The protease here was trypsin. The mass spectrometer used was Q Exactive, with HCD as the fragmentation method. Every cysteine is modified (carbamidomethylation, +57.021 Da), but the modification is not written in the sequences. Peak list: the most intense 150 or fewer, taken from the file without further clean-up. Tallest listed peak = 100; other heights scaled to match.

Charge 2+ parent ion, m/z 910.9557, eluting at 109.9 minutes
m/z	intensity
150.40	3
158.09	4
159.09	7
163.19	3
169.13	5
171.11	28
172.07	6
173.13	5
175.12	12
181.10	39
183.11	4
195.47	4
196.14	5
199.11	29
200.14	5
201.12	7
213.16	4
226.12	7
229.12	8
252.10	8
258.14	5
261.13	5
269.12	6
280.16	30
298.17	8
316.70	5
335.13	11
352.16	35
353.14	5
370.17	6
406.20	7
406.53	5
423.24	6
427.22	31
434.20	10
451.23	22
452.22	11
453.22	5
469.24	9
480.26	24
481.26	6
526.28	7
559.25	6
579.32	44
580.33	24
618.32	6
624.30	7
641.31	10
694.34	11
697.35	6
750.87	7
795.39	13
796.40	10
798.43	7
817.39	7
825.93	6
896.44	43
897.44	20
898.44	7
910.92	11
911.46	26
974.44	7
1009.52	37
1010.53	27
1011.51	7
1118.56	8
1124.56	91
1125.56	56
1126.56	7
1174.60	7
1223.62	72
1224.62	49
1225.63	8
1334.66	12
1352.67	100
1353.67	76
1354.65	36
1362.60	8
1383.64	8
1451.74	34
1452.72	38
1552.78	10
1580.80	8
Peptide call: GNPTVEVDLTTDTGVFR
Match confidence: very strong
Elemental formula: C78H125N21O29 | Error: +0.9 ppm | Bond coverage: 12 of 16 | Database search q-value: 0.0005 | Neutral mass: 1819.897 Da | Stretches of unproven order: G1-N2, T13-F16
Annotation:
158.09 y1-NH3
171.11 int(PT-CO)
172.07 b2
173.13 int(TV-CO)
175.12 y1
181.10 int(PT-H2O)
183.11 int(TV-H2O)
199.11 int(PT)
201.12 int(TV)
229.12 int(VE)
252.10 b3-NH3
258.14 int(TGV)
269.12 b3
280.16 int(PTV-H2O)
298.17 int(PTV)
352.16 b4-H2O
353.14 b4-NH3
370.17 b4
427.22 int(PTVE)
451.23 b5-H2O
452.22 b5-NH3
453.22 b5-NH3 M+1
469.24 b5
579.32 y5
580.33 y5 M+1
641.31 int(PTVEVD)
694.34 y6
697.35 b7
795.39 y7
796.40 y7 M+1
896.44 y8
1009.52 y9
1124.56 y10
1125.56 y10 M+1
1126.56 y10 M+2
1223.62 y11
1224.62 y11 M+1
1225.63 y11 M+2
1334.66 y12-H2O
1352.67 y12
1353.67 y12 M+1
1383.64 b14-NH3
1451.74 y13
1552.78 y14